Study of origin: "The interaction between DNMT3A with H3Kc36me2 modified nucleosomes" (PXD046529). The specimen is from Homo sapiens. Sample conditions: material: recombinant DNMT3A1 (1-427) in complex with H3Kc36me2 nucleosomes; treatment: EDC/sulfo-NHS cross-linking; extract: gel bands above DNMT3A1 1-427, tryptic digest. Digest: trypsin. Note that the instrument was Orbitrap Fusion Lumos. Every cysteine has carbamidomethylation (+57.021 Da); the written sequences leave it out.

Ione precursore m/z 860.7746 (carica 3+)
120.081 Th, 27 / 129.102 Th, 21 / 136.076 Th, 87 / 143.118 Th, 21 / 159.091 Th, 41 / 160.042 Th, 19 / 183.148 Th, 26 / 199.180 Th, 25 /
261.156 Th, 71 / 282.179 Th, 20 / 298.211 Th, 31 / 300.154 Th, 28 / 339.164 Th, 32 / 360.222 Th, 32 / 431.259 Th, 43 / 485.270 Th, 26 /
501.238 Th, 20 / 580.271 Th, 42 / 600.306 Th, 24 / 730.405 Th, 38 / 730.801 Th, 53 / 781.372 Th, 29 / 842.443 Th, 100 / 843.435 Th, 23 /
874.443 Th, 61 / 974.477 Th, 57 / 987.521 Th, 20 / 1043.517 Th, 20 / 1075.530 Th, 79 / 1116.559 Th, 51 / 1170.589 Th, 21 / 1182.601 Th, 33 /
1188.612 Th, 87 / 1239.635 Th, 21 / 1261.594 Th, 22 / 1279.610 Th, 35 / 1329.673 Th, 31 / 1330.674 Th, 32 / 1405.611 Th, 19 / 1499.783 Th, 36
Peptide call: ELAK[Acetyl]EFLENYLLTDEGLEAVNK [less likely]
Peak annotations: 136.076 [imm(Y)], 1188.612 [y11], 1075.530 [y10], 261.156 [y2], 974.477 [y9], 1116.559 [b9], 431.259 [y4], 730.405 [y7], 1279.610 [b10], 360.222 [y3], 300.154 [int K[Acetyl]E], 120.081 [imm(F)], 1261.594 [b10-H2O], 143.118 [imm(K(ac))], 129.102 [y1-H2O], 1170.589 [y11-H2O]